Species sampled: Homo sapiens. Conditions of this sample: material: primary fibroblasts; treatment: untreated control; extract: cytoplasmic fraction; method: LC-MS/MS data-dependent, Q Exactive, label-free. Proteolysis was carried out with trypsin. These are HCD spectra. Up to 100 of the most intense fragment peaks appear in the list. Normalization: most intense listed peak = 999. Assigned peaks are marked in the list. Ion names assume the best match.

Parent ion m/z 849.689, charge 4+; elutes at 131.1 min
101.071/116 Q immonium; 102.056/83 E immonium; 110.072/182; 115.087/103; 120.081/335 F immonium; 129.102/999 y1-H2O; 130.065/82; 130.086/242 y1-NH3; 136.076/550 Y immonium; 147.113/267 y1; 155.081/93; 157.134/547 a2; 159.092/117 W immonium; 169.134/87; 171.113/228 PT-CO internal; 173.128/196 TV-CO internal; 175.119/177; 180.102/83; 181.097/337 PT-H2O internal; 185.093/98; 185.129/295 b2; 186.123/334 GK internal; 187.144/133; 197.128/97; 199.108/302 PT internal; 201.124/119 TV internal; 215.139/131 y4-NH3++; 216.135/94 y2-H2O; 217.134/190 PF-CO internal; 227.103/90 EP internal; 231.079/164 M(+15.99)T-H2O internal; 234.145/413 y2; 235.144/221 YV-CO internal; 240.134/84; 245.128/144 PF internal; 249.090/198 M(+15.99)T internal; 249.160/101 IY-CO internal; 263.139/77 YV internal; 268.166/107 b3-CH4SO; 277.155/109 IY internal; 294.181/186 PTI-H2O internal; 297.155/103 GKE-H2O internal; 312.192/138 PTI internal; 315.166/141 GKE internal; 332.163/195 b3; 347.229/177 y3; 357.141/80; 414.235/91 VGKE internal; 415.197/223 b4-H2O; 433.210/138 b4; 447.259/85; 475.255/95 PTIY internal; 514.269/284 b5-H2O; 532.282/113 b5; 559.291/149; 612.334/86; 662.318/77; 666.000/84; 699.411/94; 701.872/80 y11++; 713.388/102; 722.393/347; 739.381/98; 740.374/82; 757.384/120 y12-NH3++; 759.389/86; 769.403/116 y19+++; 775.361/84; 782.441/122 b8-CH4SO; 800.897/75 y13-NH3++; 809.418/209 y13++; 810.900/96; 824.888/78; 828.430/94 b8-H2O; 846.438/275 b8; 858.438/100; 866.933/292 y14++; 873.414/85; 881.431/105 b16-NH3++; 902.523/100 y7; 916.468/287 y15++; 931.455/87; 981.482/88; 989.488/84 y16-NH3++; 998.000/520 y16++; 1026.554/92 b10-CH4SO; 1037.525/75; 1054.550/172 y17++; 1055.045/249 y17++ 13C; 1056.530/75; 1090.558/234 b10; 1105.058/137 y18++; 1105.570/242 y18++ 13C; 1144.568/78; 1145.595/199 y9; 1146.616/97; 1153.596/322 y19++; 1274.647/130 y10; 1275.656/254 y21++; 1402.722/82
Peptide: ALM(+15.99)TVGKEPFPTIYVDSQKENERWNVISK
ID confidence: confident, 99%
Chemical formula: C152H239N39O47S | Calculated monoisotopic mass: 3394.7231 Da | Explained intensity: 79% | From protein: Asparagine--tRNA ligase, cytoplasmic (NARS1, O43776) | Protein positions: 32-60 | Species: Homo sapiens | Precursor neutral mass: 3394.727 Da | Order not fixed by the main ion series: A1-L2, G6-E8, P9-F10, S17-Q18, N21-E22, R23-V26